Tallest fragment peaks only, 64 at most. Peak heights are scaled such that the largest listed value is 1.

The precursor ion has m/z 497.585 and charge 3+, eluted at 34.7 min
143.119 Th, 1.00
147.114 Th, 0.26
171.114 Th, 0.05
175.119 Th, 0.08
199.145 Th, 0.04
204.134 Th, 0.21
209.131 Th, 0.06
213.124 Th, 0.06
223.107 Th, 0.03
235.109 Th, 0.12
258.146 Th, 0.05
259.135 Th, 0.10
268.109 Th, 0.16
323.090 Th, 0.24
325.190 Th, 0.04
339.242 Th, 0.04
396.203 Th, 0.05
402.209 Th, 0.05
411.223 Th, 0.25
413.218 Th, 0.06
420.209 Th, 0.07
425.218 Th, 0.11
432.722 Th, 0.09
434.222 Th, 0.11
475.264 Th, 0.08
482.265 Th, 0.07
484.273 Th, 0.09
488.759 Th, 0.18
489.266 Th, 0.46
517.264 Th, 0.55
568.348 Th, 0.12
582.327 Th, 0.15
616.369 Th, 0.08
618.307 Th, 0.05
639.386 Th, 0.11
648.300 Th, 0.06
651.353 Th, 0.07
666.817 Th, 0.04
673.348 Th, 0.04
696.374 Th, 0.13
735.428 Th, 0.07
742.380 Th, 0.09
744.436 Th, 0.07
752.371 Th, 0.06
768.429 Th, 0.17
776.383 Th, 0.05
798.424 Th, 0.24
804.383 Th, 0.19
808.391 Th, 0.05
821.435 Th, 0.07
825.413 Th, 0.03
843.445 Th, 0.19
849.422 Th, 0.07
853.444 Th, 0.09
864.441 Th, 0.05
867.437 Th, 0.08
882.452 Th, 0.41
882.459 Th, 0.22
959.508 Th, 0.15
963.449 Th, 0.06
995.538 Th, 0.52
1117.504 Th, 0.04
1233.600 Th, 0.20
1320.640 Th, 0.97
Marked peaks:
143.119  a1
147.114  y1
171.114  b1
204.134  y2
258.146  b2
259.135  y5^2
413.218  b7-H2O^2
420.209  y4
517.264  y5
648.300  y6
696.374  b6
843.445  b7
963.449  y9
1233.600  y11
1320.640  y12
Proposed sequence: [+57.0215]-ISNRPAFMPSEGK
Match probability: 0.45
Also possible: [+57.0215]-LSNRPAFMPSEGK (0.45)
These differ only by I and L, which have the same mass.

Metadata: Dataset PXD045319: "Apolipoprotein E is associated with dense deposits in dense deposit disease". Material from Homo sapiens was analysed. Recorded for this sample: material: laser-microdissected glomeruli (FFPE kidney biopsy); clinical group: C3 glomerulonephritis. Protease: trypsin.